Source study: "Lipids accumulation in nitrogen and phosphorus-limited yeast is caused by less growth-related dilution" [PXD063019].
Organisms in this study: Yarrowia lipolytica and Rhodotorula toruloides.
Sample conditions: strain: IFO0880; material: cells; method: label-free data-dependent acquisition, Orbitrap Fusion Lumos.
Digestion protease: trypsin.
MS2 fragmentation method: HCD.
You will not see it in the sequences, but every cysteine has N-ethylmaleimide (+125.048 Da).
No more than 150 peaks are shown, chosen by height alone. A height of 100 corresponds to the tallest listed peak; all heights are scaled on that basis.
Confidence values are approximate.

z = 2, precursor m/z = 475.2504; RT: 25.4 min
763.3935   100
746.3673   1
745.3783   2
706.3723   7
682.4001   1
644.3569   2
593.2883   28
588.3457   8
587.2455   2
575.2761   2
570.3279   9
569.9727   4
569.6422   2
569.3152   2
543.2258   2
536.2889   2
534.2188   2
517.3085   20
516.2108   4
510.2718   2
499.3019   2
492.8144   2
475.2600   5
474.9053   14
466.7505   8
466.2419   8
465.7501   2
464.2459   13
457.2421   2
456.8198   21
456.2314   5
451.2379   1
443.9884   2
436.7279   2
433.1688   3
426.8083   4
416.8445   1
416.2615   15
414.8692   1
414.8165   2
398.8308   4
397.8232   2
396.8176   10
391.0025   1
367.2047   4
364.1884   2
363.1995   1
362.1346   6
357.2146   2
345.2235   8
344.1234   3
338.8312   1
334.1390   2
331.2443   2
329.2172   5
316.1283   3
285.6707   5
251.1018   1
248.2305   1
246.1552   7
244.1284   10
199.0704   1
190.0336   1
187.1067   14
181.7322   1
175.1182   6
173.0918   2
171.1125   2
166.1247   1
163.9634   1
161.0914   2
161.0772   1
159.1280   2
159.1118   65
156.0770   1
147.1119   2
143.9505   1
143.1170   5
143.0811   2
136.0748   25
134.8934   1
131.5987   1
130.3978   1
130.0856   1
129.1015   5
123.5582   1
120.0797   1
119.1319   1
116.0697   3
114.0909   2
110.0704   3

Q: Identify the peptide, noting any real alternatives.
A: SVGLETTSR [confident]

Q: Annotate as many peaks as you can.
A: y1 at 175.1182, y3 at 363.1995, y4 at 464.2459, y5 at 593.2883, y6 at 706.3723, y7 at 763.3935, b2 at 187.1067, b3 at 244.1284, b4 at 357.2146, y5-H2O at 575.2761, y7-H2O at 745.3783, y7-NH3 at 746.3673, a2 at 159.1118, a4 at 329.2172, precursor-H2O++ at 466.2419, internal GL-CO at 143.1170, internal GL at 171.1125

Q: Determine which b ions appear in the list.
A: b2, b3 and b4.

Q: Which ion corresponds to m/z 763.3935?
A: At m/z 763.3935: y7, corresponding to the last 7 residues (GLETTSR), charge 1+.

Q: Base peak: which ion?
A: The annotation at m/z 763.3935 is y7, which stands for the last 7 residues (GLETTSR), charge 1+.

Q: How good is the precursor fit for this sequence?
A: The m/z calculates to 475.2511, so the error is -1.4 ppm.